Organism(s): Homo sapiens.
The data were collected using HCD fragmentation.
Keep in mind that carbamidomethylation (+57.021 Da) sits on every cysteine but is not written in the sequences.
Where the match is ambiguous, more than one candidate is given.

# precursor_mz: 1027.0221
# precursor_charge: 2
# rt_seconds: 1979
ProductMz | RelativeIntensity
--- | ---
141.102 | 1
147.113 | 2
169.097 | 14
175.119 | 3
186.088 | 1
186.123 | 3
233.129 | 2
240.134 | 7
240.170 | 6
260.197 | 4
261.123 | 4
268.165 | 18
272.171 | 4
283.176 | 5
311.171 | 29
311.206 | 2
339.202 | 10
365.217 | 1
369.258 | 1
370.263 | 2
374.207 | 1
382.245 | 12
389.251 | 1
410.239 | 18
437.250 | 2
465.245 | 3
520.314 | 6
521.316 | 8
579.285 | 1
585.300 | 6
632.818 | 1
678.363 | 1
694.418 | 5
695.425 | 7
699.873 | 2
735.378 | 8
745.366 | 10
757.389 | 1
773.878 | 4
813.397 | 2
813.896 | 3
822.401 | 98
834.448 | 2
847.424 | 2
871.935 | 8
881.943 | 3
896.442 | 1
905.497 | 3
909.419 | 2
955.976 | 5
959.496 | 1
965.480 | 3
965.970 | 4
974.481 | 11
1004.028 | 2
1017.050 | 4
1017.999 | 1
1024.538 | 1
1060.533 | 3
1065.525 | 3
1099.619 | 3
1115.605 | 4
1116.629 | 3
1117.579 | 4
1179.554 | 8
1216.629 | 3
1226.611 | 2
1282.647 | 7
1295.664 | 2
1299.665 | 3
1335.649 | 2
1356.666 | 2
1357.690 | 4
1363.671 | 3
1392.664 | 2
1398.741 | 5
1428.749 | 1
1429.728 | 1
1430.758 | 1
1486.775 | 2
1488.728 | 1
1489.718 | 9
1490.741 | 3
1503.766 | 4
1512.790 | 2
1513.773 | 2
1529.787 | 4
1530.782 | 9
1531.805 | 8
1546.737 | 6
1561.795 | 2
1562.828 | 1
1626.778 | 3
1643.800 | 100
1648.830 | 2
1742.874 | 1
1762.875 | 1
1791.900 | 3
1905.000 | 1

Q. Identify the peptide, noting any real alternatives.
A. AAPAVPGPGGVNCAVGSAMLTR
Reliability: confident

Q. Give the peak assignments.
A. {"141.102": "internal AP-CO", "169.097": "internal AP", "175.119": "y1+", "240.134": "b3+", "268.165": "internal PAV", "283.176": "a4+", "311.171": "b4+", "339.202": "internal APAV", "365.217": "internal PAVP", "382.245": "a5+", "389.251": "y3+", "410.239": "b5+", "465.245": "internal PGPGGV", "678.363": "y6+", "735.378": "y7+", "745.366": "y15++", "757.389": "b10-H2O+", "773.878": "y16++", "813.397": "y17-H2O++", "813.896": "y17-NH3++", "822.401": "y17++", "834.448": "y8+", "871.935": "y18++", "905.497": "y9+", "955.976": "y20++", "1017.999": "precursor-H2O++", "1065.525": "y10+", "1179.554": "y11+", "1335.649": "y13+", "1357.690": "b16-H2O+", "1392.664": "y14+", "1489.718": "y15+", "1546.737": "y16+", "1626.778": "y17-NH3+", "1643.800": "y17+", "1742.874": "y18+"}

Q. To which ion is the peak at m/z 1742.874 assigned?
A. That's y18+ at m/z 1742.874, in other words the last 18 residues (VPGPGGVNCAVGSAMLTR), charge 1+.

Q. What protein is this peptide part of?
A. PRKC apoptosis WT1 regulator protein (PAWR, Q96IZ0), residues 79 to 100.

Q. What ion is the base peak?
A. The peak at m/z 1643.800 is the ion y17+, which here means the last 17 residues (PGPGGVNCAVGSAMLTR), charge 1+.